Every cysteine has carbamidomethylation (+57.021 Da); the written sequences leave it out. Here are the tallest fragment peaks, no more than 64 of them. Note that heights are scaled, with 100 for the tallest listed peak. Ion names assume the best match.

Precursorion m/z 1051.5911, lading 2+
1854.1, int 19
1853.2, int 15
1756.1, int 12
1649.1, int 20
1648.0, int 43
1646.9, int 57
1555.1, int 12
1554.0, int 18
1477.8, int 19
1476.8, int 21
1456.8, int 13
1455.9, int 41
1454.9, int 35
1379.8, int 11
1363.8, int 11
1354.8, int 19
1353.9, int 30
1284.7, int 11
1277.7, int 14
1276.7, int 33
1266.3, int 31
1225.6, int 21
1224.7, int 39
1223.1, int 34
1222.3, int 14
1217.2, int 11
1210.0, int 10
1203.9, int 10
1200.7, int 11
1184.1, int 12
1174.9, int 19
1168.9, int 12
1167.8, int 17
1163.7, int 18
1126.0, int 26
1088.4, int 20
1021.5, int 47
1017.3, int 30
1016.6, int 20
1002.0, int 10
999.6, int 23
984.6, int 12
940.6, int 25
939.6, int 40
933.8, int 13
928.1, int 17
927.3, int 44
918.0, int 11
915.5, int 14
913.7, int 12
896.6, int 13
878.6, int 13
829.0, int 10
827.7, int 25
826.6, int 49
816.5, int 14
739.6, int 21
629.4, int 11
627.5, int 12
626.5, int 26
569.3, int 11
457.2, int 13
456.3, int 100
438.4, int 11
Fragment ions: 456.3: y4 | 569.3: y5 | 626.5: y6 | 739.6: y7 | 826.6: y8 | 939.6: y9 | 1167.8: y11 | 1224.7: y12 | 1353.9: y13 | 1454.9: y14 | 1554.0: y15 | 1756.1: y17 | 1853.2: y18 | 927.3: y18++ | 1163.7: b11 | 1276.7: b12 | 1363.8: b13 | 1476.8: b14 | 1646.9: b16 | 438.4: y4-H2O | 878.6: b8 or y17++ | 457.2: y4 isotope | 627.5: y6 isotope | 827.7: y8 isotope | 940.6: y9 isotope | 1168.9: y11 isotope | 1225.6: y12 isotope | 1277.7: b12 isotope | 1354.8: y13 isotope | 1477.8: b14 isotope | 1555.1: y15 isotope | 1648.0: b16 isotope | 1854.1: y18 isotope
Best match: K(+8.01)LPSDVTEGEVISLGLPFGK(+8.01)
Probability: 0.99
Monoisotopic mass: 2101.1642 Da | Backbone bonds with an ion: 13 of 19 | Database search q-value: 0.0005 | Protein's organism: Mus musculus

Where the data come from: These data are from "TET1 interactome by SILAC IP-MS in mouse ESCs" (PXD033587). This one is from Mus musculus. Recorded for this sample: material: embryonic stem cells; silac mix: empty vector IP (light) vs Tet1 FLAG IP (heavy). For digestion, trypsin was used. Measured on LTQ Orbitrap Velos (CID). Fragment m/z values are accurate only to about 0.5.